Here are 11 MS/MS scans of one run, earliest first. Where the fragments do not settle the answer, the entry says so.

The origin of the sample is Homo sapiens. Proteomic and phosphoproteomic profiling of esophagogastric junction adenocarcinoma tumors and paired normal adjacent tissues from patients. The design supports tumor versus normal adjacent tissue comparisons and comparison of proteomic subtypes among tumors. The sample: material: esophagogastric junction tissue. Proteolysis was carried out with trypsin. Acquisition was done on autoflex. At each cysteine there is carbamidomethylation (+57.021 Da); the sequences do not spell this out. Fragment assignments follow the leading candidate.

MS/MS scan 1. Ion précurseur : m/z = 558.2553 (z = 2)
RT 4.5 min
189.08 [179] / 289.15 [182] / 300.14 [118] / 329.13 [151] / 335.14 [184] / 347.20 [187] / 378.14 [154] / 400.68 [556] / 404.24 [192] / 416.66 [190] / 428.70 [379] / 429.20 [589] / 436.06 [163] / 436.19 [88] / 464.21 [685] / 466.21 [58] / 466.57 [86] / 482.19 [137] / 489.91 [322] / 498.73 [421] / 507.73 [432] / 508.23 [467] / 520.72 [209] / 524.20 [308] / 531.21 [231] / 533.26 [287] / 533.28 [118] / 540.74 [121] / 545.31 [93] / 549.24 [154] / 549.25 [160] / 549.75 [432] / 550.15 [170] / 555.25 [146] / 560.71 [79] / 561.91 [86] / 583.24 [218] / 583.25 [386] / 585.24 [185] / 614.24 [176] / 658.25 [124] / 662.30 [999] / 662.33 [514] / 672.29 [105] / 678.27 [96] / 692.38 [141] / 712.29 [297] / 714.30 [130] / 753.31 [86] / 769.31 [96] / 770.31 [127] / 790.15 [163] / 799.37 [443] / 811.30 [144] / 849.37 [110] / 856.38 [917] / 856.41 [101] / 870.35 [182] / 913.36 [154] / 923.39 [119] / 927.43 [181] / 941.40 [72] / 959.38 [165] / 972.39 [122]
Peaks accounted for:
y3 +ATR	347.20
y6 +EEG	662.30
y7 +H	799.37
y8 +G	856.38
y8++	428.70
y9 +A	927.43
y9++	464.21
y10++ +S	507.73
b6	583.25
b7 +E	712.29
b8 +G	769.31
b10 +AT	941.40
y10-H2O++	498.73
b5-H2O	436.19
b10-H2O	923.39
a6	555.25
precursor-H2O++	549.25
precursor-NH3++	549.75
y10++ isotope	508.23
Suggested sequence: TSAGHEEGATR (high, 99%)

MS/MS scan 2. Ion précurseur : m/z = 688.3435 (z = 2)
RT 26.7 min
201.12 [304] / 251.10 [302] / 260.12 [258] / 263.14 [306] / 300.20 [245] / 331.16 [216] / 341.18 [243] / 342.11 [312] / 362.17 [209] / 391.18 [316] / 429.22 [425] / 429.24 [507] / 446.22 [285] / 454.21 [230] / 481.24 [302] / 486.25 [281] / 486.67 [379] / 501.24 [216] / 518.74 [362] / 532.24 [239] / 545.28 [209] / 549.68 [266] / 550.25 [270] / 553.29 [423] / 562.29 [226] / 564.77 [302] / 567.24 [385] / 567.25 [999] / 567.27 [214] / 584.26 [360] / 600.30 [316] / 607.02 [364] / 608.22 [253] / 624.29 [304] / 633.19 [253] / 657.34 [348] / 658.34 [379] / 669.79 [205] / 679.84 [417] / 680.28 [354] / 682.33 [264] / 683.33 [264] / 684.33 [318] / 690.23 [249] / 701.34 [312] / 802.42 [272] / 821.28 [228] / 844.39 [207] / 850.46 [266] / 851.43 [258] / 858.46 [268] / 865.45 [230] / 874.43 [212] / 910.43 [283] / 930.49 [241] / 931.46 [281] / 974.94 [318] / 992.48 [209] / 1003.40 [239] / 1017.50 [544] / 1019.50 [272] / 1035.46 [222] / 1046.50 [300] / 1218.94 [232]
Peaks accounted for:
y5	429.24
y7 +PM	657.34
y10 +SSV	930.49
y11 +S	1017.50
b3 +SAT	260.12
b5 +VS	446.22
y13-H2O++	600.30
b4-H2O	341.18
b8-H2O	701.34
precursor-NH3++	679.84
Suggested sequence: SATVSSSVPMPAGGK (fairly high, 90%)

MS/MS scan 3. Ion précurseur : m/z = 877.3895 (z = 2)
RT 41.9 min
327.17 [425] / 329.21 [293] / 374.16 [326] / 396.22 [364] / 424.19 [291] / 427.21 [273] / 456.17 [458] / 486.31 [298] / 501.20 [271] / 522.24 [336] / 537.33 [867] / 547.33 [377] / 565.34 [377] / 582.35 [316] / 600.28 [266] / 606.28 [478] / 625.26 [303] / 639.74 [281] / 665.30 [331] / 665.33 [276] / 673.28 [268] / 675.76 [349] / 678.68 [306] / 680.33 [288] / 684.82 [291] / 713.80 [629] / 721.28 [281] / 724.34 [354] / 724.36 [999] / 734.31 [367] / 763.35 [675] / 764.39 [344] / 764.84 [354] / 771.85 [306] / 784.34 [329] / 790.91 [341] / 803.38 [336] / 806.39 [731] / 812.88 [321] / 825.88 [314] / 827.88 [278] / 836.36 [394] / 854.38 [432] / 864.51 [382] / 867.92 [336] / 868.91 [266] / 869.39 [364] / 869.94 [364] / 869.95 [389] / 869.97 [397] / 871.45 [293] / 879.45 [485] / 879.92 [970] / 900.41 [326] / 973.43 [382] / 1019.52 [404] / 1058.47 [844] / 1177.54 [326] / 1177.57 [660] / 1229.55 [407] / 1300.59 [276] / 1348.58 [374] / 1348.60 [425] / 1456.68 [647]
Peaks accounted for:
y6	900.41
y8 +SA	1058.47
y11++ +CHA	713.80
y12++ +V	763.35
y13++ +V	812.88
b5	625.26
b8 +ASA	854.38
b8-H2O	836.36
Suggested sequence: EVVCHASAWDFYNR (fairly high, 90%)

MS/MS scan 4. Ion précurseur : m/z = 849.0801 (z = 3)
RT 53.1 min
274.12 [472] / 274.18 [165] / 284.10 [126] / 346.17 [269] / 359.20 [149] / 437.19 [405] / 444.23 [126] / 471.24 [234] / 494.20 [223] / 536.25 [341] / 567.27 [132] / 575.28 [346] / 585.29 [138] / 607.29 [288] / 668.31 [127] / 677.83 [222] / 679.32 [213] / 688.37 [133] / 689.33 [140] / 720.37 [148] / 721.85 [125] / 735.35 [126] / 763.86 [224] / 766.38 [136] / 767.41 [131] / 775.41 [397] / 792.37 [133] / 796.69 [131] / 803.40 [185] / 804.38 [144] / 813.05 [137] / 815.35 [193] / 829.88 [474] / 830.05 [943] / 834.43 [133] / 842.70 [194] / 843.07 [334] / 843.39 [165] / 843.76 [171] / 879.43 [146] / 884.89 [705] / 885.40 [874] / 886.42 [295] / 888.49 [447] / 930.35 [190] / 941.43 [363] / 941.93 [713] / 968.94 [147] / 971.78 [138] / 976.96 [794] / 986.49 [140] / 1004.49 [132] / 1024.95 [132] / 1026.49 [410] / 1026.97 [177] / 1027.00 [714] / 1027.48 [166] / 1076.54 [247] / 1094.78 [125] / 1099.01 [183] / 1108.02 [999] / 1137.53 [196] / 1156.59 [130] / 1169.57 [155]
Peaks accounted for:
y2 +VR	274.18
y5 +IWD	688.37
y6 +S	775.41
y7 +L	888.49
y9 +GM	1076.54
y15++	803.40
b11	1169.57
b11++	585.29
b13++ +GQ	677.83
b14++ +D	735.35
b15++ +G	763.86
y19-NH3++	1026.49
b19-H2O++	976.96
precursor-H2O+++	843.07
precursor-NH3+++	843.39
y19-NH3++ isotope	1027.00
Suggested sequence: HPNQQHVVATGGQDGMLSIWDVR (fairly high, 90%)

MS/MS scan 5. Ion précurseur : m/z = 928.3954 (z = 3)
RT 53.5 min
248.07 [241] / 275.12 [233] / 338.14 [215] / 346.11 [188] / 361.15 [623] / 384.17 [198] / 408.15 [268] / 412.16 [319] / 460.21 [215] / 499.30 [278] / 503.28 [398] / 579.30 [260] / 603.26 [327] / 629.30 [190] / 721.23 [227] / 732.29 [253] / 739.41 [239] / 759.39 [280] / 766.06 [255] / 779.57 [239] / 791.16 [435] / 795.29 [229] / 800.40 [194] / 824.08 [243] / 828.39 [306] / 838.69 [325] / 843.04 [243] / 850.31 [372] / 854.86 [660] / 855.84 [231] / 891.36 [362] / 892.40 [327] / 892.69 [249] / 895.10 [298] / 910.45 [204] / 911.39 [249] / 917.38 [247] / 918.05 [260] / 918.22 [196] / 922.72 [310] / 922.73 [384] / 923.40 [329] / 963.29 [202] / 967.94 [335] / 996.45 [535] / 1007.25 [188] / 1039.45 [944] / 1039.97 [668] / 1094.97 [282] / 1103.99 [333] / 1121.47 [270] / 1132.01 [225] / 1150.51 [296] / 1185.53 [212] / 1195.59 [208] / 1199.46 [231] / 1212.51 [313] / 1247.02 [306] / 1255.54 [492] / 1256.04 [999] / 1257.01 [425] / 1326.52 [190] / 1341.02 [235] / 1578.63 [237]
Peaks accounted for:
y4	503.28
y12	1578.63
y17++	1039.45
y19++ +GQ	1132.01
y21++ +SC	1255.54
b3 +ICS	361.15
b8	850.31
y18-NH3++	1094.97
y21-NH3++	1247.02
precursor-NH3+++	922.72
int(CGQ)	346.11
y21++ isotope	1256.04
Suggested sequence: ICSCGQSGLLENCMEMHCIDLQK (fairly high, 90%)

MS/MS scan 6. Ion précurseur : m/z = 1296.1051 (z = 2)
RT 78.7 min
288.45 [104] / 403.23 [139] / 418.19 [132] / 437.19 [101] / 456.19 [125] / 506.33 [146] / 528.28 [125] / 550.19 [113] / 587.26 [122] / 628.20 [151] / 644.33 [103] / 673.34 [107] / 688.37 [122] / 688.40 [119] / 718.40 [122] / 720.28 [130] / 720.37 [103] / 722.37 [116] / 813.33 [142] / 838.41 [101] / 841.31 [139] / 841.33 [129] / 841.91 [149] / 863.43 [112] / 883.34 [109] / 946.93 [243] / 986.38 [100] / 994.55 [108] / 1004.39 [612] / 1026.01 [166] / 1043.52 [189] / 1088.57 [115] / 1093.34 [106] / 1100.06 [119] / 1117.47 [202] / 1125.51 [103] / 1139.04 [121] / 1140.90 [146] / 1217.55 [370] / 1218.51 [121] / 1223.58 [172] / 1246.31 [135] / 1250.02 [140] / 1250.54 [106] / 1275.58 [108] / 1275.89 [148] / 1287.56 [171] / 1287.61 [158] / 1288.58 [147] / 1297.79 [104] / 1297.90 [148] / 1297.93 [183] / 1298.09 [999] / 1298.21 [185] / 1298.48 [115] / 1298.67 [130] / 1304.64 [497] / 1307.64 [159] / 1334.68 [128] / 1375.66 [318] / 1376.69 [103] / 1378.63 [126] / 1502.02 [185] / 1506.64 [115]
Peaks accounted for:
y11	1304.64
y12 +A	1375.66
b4	550.19
b6 +QY	841.33
b7 +Y	1004.39
b8 +L	1117.47
b10 +VA	1287.56
b7-H2O	986.38
b10-CH4SO	1223.58
precursor-NH3++	1287.61
Suggested sequence: M(+15.99)LCEQYYLVAPELEVEEFNAK (fairly high, 90%)

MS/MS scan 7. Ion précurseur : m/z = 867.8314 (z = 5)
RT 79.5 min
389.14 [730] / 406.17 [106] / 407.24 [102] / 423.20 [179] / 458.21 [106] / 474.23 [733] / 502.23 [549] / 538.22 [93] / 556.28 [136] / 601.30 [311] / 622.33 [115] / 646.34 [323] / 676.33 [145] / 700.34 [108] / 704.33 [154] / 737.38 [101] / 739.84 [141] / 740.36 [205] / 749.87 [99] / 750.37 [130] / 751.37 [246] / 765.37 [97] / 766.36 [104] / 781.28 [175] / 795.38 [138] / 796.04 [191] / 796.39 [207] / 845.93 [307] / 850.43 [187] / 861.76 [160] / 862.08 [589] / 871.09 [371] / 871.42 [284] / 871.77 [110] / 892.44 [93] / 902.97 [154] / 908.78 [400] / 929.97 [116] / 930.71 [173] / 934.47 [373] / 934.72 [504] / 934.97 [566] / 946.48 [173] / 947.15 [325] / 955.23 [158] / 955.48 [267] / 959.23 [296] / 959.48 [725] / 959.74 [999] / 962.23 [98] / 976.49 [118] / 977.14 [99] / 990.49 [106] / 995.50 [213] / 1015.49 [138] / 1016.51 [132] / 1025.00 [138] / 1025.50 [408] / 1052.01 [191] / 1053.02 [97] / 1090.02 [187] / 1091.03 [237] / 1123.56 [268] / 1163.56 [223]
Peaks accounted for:
y5	646.34
y13++	765.37
y18++	1052.01
y20+++ +GH	766.36
y21+++ +S	795.38
y23+++ +NL	871.09
y24+++ +L	908.78
y25+++ +L	946.48
y26+++ +F	995.50
b3 +(-17.03)-QYN	389.14
b4 +I	502.23
b5 +V	601.30
b10	1123.56
b12++ +ID	676.33
b13++ +F	749.87
a4	474.23
b13++ isotope	750.37
Suggested sequence: (-17.03)-QYNIVGLHTNIDFLLNLSGHPEFEAGNVHTDFIPQHHK (fairly high, 90%)

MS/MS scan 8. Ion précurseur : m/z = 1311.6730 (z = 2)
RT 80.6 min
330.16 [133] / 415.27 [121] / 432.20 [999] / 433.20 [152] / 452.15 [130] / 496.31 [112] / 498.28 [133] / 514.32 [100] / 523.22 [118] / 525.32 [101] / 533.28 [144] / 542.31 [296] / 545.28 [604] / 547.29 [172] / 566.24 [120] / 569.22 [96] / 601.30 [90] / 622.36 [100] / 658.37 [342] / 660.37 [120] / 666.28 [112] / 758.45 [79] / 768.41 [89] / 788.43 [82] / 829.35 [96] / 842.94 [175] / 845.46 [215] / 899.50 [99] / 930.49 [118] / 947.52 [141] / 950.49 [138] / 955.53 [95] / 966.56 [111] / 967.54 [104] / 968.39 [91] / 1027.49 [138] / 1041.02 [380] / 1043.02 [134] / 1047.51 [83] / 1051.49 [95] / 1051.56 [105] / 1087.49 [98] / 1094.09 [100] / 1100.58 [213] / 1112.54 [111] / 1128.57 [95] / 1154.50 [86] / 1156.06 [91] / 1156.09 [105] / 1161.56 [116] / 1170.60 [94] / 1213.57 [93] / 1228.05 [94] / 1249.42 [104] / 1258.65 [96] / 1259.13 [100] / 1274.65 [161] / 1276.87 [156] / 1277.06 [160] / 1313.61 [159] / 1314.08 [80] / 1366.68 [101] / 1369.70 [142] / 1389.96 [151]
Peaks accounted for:
y3 +PCR	432.20
y4 +L	545.28
y5 +I	658.37
y10	1100.58
y18++	1041.02
y20++ +ET	1156.06
b5	542.31
b7 +PE	768.41
b11	1258.65
a5	514.32
Suggested sequence: LVVETPEETLFTYQGASVILPCR (fairly high, 90%)

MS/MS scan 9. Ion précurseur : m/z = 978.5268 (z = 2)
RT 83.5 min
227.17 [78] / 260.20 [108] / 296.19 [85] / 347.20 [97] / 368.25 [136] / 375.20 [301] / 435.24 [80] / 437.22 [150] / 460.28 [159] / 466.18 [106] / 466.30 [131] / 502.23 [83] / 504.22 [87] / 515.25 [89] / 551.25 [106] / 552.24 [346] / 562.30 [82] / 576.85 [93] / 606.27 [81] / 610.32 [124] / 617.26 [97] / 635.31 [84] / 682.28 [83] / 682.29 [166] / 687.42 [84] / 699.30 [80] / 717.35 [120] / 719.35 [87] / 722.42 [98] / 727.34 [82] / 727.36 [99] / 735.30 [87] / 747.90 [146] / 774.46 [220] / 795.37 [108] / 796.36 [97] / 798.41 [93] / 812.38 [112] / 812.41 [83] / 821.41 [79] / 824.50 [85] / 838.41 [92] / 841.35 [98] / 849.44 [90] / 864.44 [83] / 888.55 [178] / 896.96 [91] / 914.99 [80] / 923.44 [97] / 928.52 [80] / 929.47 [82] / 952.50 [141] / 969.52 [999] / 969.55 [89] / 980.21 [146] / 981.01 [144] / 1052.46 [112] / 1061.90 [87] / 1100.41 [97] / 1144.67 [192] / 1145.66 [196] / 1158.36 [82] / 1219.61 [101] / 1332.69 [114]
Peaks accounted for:
y2 +IK	260.20
y7	774.46
y10 +QEI	1144.67
b6	699.30
b7 +L	812.41
b4-H2O	435.24
b5-NH3	551.25
b6-NH3	682.28
b7-NH3	795.37
b8-NH3	923.44
b9-NH3	1052.46
precursor-H2O++	969.52
int(MLQE)	502.23
Suggested sequence: QPQVDMLQEISNSLLIK (fairly high, 90%)

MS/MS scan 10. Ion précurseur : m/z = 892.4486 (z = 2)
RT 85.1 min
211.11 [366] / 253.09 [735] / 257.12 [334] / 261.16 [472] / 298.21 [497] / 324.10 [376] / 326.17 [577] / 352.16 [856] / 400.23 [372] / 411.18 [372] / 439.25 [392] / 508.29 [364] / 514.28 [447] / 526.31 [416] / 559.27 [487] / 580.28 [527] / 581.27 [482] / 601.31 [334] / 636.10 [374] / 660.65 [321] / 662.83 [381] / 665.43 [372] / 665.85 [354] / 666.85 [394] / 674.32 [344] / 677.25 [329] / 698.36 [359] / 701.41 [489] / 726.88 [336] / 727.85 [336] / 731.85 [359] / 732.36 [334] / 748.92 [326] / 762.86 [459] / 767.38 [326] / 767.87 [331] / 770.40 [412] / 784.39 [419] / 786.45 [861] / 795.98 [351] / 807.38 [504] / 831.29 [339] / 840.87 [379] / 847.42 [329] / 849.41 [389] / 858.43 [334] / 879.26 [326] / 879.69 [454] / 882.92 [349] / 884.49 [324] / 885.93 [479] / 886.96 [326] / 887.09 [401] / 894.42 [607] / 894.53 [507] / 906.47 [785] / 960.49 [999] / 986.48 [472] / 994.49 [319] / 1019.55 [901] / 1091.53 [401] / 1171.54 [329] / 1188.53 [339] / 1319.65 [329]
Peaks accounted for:
y7	847.42
y8 +L	960.49
y9 +M	1091.53
y11 +DL	1319.65
b2 +DH	253.09
b3 +V	352.16
b5 +LD	580.28
Suggested sequence: DHVLDLMLEAMNNLR (fairly high, 90%)

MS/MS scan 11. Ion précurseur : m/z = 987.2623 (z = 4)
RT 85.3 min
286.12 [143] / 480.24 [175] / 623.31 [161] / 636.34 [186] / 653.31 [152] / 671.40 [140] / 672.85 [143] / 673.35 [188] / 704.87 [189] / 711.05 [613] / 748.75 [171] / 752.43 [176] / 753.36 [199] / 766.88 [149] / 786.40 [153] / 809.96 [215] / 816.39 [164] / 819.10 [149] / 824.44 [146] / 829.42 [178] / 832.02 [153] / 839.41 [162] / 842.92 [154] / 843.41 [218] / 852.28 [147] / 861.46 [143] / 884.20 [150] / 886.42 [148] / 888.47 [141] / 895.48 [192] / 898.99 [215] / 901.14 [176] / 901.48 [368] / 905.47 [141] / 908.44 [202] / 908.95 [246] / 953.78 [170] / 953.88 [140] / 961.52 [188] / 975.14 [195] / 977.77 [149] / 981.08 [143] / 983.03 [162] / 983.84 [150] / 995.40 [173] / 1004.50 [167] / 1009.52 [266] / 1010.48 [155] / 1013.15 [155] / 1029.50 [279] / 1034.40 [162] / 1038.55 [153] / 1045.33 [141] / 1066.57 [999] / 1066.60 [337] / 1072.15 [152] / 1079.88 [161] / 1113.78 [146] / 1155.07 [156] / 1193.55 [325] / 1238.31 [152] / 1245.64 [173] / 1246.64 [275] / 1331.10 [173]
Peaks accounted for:
y7	786.40
y13++	704.87
y20+++	711.05
y21+++ +L	748.75
y26+++	901.14
b7	753.36
b11	1245.64
b11++	623.31
b15++	816.39
b17++ +AL	908.44
b16-H2O++	842.92
b16-NH3++	843.41
b19-H2O++	1004.50
Suggested sequence: SFFQAATEHLLPMGTALPLLEAQAATHTLVDPITGQR (low, 60%); else other (low, 40%)